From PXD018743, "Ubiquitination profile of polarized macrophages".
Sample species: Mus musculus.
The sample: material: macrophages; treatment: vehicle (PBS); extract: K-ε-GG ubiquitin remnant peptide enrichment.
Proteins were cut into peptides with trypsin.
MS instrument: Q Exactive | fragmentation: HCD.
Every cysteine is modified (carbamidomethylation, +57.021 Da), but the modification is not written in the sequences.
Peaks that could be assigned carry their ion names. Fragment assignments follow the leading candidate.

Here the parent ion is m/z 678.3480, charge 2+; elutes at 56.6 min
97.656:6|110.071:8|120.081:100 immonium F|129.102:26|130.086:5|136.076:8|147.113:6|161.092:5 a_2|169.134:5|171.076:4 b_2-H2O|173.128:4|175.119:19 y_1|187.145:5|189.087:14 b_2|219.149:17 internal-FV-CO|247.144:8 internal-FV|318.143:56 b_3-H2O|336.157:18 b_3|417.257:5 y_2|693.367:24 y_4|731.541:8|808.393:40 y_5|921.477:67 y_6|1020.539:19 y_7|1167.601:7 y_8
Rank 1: STFVLDEFK(gg)R (very strong, 99%)
Calculated mass: 1354.6881 Da
Protein match: Elongation factor 1-gamma (Eef1g, Q9D8N0)
Organism: Mus musculus